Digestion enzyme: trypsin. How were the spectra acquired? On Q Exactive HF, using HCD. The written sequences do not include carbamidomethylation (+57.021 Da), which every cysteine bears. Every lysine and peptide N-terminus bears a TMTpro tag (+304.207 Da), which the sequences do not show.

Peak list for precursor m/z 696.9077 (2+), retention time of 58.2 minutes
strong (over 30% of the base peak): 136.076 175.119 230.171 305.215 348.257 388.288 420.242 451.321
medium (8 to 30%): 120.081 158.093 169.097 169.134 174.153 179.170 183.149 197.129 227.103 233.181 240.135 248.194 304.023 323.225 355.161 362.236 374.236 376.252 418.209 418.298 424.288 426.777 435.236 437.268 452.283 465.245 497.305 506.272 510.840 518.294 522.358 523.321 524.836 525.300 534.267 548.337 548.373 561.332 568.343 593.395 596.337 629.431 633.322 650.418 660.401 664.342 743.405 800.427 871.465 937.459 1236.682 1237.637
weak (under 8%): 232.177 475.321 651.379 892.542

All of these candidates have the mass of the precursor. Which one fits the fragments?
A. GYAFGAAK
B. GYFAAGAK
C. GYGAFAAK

A = GYAFGAAK.

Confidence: high
Peak identities:
- 451.32: y1+
- 522.36: y2+
- 593.40: y3+
- 650.42: y4+
- 362.24: b1+
- 525.30: b2+
- 596.34: b3+
- 743.41: b4+
- 800.43: b5+
- 871.47: b6+
- 497.31: a2+
- 568.34: a3+
- 120.08: Imm-F
- 136.08: Imm-Y
- 305.22: whole tag